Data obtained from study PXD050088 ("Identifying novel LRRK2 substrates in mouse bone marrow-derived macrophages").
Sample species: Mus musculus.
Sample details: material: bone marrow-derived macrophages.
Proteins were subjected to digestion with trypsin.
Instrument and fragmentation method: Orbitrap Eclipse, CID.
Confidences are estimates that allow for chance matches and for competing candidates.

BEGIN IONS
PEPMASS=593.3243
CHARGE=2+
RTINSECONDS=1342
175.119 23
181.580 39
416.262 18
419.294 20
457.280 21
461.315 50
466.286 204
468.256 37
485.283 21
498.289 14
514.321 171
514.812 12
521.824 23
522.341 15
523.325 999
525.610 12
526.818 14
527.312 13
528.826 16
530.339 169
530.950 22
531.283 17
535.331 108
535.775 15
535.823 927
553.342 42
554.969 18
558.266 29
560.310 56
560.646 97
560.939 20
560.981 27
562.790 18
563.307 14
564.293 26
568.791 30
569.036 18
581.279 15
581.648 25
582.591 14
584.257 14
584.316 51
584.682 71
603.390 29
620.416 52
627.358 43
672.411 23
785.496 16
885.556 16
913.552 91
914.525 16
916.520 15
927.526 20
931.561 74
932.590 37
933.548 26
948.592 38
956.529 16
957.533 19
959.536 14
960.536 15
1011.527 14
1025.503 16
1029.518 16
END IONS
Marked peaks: {"175.119": "y1", "416.262": "y3", "461.315": "b1", "603.390": "b3", "1011.527": "b6", "485.283": "y4-H3PO4", "627.358": "y6-H3PO4", "672.411": "b4-H3PO4", "785.496": "b5-H3PO4", "913.552": "b6-H3PO4", "457.280": "b6-H3PO4²⁺", "584.316": "precursor-H2O²⁺"}
Matches:
  (tmtpro)-RAAS(ph)IQR (0.90)
Mods: a TMTpro tag on the N-terminus and phosphorylation on S4; Chemical formula: C40[13C]7H86N15[15N]2O16P; Precursor error: -0.9 ppm; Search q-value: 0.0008; Neutral mass: 1184.634 Da; Stretches of unproven order: I5-Q6